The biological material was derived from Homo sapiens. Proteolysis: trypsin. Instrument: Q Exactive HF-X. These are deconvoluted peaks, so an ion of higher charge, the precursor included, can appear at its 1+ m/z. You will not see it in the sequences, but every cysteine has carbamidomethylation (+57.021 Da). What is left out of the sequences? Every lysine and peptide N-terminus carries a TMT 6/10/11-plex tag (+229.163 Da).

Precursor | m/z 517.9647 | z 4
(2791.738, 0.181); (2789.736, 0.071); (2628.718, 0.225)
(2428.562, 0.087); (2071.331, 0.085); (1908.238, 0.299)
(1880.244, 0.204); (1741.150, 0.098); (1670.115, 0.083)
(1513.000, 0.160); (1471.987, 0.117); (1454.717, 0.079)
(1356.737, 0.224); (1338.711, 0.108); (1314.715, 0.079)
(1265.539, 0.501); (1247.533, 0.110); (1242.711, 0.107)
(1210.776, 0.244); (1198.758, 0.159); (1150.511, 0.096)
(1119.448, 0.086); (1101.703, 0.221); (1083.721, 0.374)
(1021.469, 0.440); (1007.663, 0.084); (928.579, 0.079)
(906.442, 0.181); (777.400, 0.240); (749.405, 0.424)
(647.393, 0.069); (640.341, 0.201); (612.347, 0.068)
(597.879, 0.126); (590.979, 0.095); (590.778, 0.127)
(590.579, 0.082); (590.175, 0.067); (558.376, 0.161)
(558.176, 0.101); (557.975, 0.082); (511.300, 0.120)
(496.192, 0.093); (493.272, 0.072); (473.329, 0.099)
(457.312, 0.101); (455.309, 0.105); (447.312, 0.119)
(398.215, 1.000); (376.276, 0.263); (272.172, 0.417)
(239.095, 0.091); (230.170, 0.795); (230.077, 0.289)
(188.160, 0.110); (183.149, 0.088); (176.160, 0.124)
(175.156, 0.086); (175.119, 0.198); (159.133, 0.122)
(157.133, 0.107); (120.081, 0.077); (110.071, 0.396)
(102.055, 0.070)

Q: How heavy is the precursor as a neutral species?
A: Result 2067.830 Da; calc: (m/z − 1.00728) × 4.

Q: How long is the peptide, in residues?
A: Residues: 15.

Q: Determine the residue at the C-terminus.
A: It is arginine (R).

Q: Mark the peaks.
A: 175.119 [y1] | 272.172 [y2] | 496.192 [y4] | 1119.448 [b7] | 398.215 [y4-H3PO4] | 511.300 [y5-H3PO4] | 493.272 [b3-H3PO4] | 640.341 [b4-H3PO4] | 777.400 [b5-H3PO4] | 906.442 [b6-H3PO4] | 1021.469 [b7-H3PO4] | 1150.511 [b8-H3PO4] | 1265.539 [b9-H3PO4] | 102.055 [imm E] | 110.071 [imm H] | 120.081 [imm F] | 230.170 [cleaved tag]

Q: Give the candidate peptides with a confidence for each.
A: HGS(ph)FHEDEDPIGS(ph)PR (99%)

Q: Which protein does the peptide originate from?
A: Msx2-interacting protein (SPEN, Q96T58), residues 1266 to 1280.

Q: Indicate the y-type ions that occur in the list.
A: y1, y2 and y4.